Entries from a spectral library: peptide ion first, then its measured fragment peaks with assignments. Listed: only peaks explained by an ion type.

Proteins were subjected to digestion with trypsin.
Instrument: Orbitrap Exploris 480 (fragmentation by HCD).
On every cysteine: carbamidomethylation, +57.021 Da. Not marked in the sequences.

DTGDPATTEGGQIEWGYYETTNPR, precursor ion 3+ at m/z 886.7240
```
136.076	68 [Imm-Y]
159.091	100 [Imm-W]
175.119	14 [y1]
189.087	13 [a2]
217.082	22 [b2]
244.109	10 [int WG]
272.171	49 [y2]
371.194	10 [int QIE]
386.215	23 [y3]
389.130	26 [b4]
487.268	15 [y4]
557.219	15 [b6]
588.308	56 [y5]
717.350	59 [y6]
880.415	92 [y7]
888.342	13 [b9]
1043.471	40 [y8]
1100.500	96 [y9]
1130.462	32 [b12]
1243.522	16 [b13]
1286.574	48 [y10]
1372.593	23 [b14]
1415.619	23 [y11]
```
Posterior probability: 99%

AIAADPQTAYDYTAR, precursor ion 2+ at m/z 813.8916
```
101.071	2 [Imm-Q]
115.086	4 [int AA-CO]
136.075	7 [Imm-Y]
143.082	4 [int AA]
157.133	38 [a2]
175.119	5 [y1]
185.128	42 [b2]
226.118	11 [int PQ]
256.165	36 [b3]
258.108	18 [int AAD]
265.118	2 [int YT]
299.207	3 [a4]
327.163	2 [int PQT]
327.205	6 [b4]
347.202	3 [y3]
355.161	2 [int AADP]
371.192	4 [int IAAD]
442.231	12 [b5]
510.264	9 [y4]
584.273	6 [y10-H2O++]
593.279	28 [y10++]
625.290	7 [y5]
650.796	2 [y11++]
676.295	2 [int PQTAYD]
768.383	2 [b8]
788.354	18 [y6]
804.880	2 [parent-H2O++]
859.391	16 [y7]
960.439	27 [y8]
1071.476	4 [y9-NH3]
1088.502	7 [y9]
1167.538	3 [y10-H2O]
1168.512	3 [y10-NH3]
1185.552	100 [y10]
1300.580	24 [y11]
1371.616	14 [y12]
1442.653	11 [y13]
```
Posterior probability: 99%